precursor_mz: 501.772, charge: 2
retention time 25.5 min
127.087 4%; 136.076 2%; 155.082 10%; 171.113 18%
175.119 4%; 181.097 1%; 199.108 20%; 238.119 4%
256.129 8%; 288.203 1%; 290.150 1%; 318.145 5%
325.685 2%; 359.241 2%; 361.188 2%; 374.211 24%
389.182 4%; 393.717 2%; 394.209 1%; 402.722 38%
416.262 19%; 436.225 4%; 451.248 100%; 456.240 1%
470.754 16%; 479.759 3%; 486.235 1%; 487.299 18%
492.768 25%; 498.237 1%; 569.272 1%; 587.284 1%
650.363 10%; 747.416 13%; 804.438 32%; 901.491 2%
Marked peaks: 175.12 [y(1)], 288.20 [y(2)], 359.24 [y(3)], 416.26 [y(4)], 487.30 [y(5)], 650.36 [y(6)], 325.69 [y(6)^2], 747.42 [y(7)], 374.21 [y(7)^2], 804.44 [y(8)], 402.72 [y(8)^2], 901.49 [y(9)], 451.25 [y(9)^2], 199.11 [b(2)], 256.13 [b(3)], 587.28 [b(6)], 394.21 [y(8)-NH3^2], 181.10 [b(2)-H2O], 238.12 [b(3)-H2O], 498.24 [b(5)-H2O], 569.27 [b(6)-H2O], 171.11 [a(2)], 492.77 [parent-H2O^2], 127.09 [int. PG-CO], 155.08 [int. PG], 318.15 [int. GPY], 389.18 [int. GPYA], 486.24 [int. PGPYA], 136.08 [Y immonium]
Call: TPGPYAGALR, probability 0.99
Mods: none
Chemical formula: C45H71N13O13
Theoretical neutral mass: 1001.5294 Da
Matched intensity: 93%
Cleavages seen: 9 of 9
Neutral mass: 1001.529 Da
Stretches of unproven order: none

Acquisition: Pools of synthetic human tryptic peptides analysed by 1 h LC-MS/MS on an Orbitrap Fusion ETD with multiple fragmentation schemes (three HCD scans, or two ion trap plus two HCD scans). Recorded for this sample: run type: standard. Dissociation method: HCD. The sample consists of synthetic peptides.